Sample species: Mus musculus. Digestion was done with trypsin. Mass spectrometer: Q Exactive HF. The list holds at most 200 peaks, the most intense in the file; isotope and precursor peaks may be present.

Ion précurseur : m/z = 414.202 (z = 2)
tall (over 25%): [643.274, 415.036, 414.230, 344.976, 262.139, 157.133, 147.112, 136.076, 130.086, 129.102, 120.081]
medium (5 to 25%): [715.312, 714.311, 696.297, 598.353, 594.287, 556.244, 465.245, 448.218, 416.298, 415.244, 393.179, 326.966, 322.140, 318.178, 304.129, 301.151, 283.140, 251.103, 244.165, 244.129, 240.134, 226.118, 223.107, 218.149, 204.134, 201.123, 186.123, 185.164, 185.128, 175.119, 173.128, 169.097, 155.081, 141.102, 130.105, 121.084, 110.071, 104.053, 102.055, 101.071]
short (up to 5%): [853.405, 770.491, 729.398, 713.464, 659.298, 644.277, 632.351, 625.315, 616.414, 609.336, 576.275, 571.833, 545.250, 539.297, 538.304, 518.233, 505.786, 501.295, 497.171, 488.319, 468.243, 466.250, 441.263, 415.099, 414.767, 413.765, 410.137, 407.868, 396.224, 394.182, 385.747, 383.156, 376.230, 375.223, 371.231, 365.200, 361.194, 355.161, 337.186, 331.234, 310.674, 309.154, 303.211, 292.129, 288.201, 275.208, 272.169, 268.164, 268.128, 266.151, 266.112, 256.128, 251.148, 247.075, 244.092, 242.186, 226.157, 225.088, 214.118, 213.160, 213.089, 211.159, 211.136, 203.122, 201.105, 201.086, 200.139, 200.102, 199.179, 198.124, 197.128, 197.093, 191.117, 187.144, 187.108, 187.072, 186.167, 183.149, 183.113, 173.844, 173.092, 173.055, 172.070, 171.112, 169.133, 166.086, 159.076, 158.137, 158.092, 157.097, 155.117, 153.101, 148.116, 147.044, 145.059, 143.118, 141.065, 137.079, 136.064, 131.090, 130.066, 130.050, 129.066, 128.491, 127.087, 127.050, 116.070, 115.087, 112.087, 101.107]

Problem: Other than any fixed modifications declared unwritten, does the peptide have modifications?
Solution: No reportable modification.

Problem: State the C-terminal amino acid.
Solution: Lysine, symbol K.

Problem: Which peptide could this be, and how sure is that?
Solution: {"LASYMDK": "high"}

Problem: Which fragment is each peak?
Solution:
147.112  y1
262.139  y2
393.179  y3
556.244  y4
643.274  y5
322.140  y5++
714.311  y6
185.128  b2
129.102  y1-H2O
130.086  y1-NH3
244.129  y2-H2O
696.297  y6-H2O
157.133  a2
244.165  a3
410.137  int YMD
497.171  int SYMD
101.107  imm K
104.053  imm M
136.076  imm Y
131.090  y1-NH3 iso1
137.079  imm Y iso1
148.116  y1 iso1
158.137  a2 iso1
394.182  y3 iso1
644.277  y5 iso1
715.312  y6 iso1
Likely co-fragmented peptide: IKENYEFNGK, charge 3, m/z 414.54; its peaks: y2 204.134, b2 242.186, y3 318.178, b3 371.231, y4 465.245, y5 594.287